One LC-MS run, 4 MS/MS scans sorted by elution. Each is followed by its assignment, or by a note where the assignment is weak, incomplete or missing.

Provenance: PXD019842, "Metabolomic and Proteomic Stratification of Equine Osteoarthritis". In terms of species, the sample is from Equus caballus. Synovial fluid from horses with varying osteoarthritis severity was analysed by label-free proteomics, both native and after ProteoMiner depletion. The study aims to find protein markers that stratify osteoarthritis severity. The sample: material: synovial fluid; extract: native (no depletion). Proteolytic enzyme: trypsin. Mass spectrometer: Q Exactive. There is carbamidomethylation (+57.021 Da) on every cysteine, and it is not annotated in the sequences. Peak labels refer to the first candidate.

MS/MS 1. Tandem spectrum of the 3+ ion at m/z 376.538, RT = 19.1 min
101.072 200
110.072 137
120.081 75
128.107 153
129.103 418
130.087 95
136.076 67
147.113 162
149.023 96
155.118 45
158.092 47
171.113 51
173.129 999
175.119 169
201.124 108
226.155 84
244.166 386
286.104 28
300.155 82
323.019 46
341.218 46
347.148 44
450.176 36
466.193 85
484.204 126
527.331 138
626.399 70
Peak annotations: no ion series assigned
Interpretation: not identified

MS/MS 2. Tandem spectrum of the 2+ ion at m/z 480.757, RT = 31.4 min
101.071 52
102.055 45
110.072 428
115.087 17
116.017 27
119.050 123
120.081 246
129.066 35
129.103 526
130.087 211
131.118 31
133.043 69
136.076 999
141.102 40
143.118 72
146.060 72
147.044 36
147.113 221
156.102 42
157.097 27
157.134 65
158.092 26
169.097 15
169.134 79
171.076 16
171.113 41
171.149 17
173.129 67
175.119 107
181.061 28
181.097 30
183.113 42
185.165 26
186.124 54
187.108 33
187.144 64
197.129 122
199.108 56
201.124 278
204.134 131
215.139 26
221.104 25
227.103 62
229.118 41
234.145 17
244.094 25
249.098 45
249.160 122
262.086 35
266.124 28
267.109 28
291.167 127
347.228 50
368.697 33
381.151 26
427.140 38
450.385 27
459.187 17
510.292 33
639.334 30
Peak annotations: no ion series assigned
Interpretation: not identified

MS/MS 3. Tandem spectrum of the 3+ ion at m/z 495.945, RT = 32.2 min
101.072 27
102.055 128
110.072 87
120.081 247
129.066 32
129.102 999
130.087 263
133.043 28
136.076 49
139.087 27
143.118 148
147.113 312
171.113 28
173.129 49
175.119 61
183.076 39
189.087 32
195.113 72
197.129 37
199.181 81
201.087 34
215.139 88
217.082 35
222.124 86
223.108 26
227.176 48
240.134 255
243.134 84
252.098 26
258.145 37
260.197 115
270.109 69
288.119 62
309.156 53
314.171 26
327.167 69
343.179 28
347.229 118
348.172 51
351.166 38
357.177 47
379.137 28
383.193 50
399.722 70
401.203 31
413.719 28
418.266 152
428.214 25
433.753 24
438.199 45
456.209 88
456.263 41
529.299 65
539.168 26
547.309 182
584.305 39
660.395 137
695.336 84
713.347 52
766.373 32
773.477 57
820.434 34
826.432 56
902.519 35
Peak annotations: 147.113 y1, 260.197 y2, 347.229 y3, 418.266 y4, 547.309 y5, 660.395 y6, 773.477 y7, 902.519 y8, 240.134 b2, 327.167 b3, 456.209 b4, 584.305 b5, 713.347 b6, 357.177 b6++, 826.432 b7, 413.719 b7++, 129.102 y1-H2O, 130.087 y1-NH3, 529.299 y5-H2O, 222.124 b2-H2O, 223.108 b2-NH3, 309.156 b3-H2O, 438.199 b4-H2O, 695.336 b6-H2O, 348.172 b6-H2O++, 428.214 a4, 183.076 internal EA-H2O, 189.087 internal SE-CO, 199.181 internal LL-CO, 201.087 internal EA, 215.139 internal EL-CO, 217.082 internal SE, 227.176 internal LL, 243.134 internal EL, 258.145 internal EK, 270.109 internal EAS-H2O, 288.119 internal EAS, 314.171 internal LEA, 401.203 internal LEAS, 101.072 immonium Q, 102.055 immonium E
Interpretation: [-17.0265]-QKSEKELLEASLK (near certain, 99%)

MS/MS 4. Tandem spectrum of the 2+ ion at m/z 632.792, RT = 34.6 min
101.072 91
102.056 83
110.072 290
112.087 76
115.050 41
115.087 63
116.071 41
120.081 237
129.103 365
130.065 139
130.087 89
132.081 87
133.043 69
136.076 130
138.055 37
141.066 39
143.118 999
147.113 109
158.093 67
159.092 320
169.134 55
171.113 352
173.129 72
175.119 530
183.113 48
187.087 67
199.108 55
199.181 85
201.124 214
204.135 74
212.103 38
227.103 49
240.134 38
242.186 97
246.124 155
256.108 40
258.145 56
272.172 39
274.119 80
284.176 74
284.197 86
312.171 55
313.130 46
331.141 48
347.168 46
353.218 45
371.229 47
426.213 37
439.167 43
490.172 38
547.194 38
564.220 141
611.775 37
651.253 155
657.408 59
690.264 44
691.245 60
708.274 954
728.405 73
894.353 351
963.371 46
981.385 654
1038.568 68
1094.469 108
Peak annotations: 175.119 y1, 347.168 y3, 564.220 y5, 651.253 y6, 708.274 y7, 894.353 y8, 981.385 y9, 1094.469 y10, 171.113 b2, 284.197 b3, 371.229 b4, 158.093 y1-NH3, 490.172 y4-NH3, 547.194 y5-NH3, 690.264 y7-H2O, 691.245 y7-NH3, 439.167 y8-NH3++, 963.371 y9-H2O, 353.218 b4-H2O, 143.118 a2, 173.129 internal IS-CO, 183.113 internal IS-H2O, 201.124 internal IS, 246.124 internal SW-CO, 256.108 internal SW-H2O, 274.119 internal SW, 313.130 internal SWG-H2O, 331.141 internal SWG, 112.087 immonium R-NH3, 133.043 immonium C(cam), 159.092 immonium W
Interpretation: GIISWGSGCGDR (near certain, 99%)